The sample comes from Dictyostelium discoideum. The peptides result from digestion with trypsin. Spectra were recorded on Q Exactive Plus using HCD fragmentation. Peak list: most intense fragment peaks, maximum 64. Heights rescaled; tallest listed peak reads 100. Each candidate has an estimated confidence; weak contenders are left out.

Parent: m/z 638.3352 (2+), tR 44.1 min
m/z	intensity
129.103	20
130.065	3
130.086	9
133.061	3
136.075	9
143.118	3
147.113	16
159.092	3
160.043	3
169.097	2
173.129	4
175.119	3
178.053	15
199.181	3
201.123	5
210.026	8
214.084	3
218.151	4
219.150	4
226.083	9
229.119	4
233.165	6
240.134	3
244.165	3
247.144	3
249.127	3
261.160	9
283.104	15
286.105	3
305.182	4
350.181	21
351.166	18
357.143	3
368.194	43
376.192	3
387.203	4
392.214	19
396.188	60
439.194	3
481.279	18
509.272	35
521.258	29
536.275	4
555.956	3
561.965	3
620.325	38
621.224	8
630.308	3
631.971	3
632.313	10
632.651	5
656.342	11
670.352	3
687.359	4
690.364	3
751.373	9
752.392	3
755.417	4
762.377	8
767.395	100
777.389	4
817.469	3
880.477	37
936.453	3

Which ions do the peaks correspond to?
147.113: y1, 218.151: y2, 305.182: y3, 392.214: y4, 521.258: y5, 620.325: y6, 767.395: y7, 880.477: y8, 226.083: b2, 283.104: b3, 396.188: b4, 509.272: b5, 656.342: b6, 755.417: b7, 129.103: y1-H2O, 130.086: y1-NH3, 201.123: y2-NH3, 368.194: a4, 481.279: a5, 219.150: int FV-CO, 229.119: int VE, 233.165: int IF-CO, 247.144: int FV, 261.160: int IF

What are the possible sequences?
(-17.03)-QNGLIFVESSAK
Est. probability: 99%

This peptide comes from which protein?
Ras-related protein Rab-14 (rab14, P36410), residues 142 to 153.

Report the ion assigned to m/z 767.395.
The peak at m/z 767.395 is y7: the last 7 residues (FVESSAK), charge 1+.

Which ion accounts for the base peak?
m/z 767.395 is due to y7, that is, the last 7 residues (FVESSAK), charge 1+.

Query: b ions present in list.
b2, b3, b4, b5, b6 and b7.